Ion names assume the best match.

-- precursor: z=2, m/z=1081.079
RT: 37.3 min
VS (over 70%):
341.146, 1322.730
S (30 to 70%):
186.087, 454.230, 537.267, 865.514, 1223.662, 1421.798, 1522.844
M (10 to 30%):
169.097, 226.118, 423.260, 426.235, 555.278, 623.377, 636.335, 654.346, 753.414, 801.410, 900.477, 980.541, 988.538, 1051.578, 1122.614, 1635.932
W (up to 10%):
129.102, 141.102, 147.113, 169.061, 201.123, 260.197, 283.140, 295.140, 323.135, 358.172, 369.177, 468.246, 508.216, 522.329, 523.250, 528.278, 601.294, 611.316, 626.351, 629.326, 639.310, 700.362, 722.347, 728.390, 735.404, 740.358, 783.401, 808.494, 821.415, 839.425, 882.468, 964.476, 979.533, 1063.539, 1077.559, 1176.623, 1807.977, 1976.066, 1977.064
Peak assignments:
m/z 129.102: y1-H2O
m/z 141.102: internal PA-CO
m/z 147.113: y1
m/z 169.061: b2-NH3
m/z 169.097: internal PA
m/z 186.087: b2
m/z 201.123: internal TV
m/z 226.118: internal QP
m/z 260.197: y2
m/z 283.140: b3
m/z 341.146: internal PAGD
m/z 358.172: internal DGK(+57.02)
m/z 423.260: y3
m/z 454.230: internal PAGDL
m/z 508.216: b6-H2O
m/z 522.329: y4
m/z 555.278: internal PAGDLT
m/z 611.316: a7
m/z 623.377: y5
m/z 639.310: b7
m/z 722.347: b8-H2O
m/z 740.358: b8
m/z 753.414: y14-NH3(2+)
m/z 808.494: y6
m/z 821.415: b9-H2O
m/z 839.425: b9
m/z 865.514: y7
m/z 979.533: y19-H2O(2+)
m/z 980.541: y8
m/z 988.538: y19(2+)
m/z 1051.578: y9
m/z 1122.614: y10
m/z 1223.662: y11
m/z 1322.730: y12
m/z 1421.798: y13
m/z 1522.844: y14
m/z 1635.932: y15
m/z 1807.977: y17
m/z 1976.066: y19
m/z 1977.064: y19 iso1
Matches: {"GQPAGDLTVVTAADGK(+57.02)TVYLK": 0.90}
Formula: C95H157N25O32
Calculated monoisotopic mass: 2160.1426 Da
Intensity explained: 76%
Residues whose order the peaks leave open: G1-Q2, G5-D6

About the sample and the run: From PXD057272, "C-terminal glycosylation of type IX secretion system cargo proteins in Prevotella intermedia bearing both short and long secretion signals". The sample material stems from Prevotella intermedia ATCC 25611 = DSM 20706. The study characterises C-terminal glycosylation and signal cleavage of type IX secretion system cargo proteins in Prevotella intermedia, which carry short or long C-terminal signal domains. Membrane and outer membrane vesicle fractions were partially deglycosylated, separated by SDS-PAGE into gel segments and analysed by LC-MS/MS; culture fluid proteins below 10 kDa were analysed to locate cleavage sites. Conditions of this sample: strain: ATCC 25611; medium: brain-heart infusion and tryptic soy broth with hemin, vitamin K and cysteine; time: 24 h growth. The protein sample was treated with trypsin for digestion. Source instrument: Orbitrap Fusion Lumos.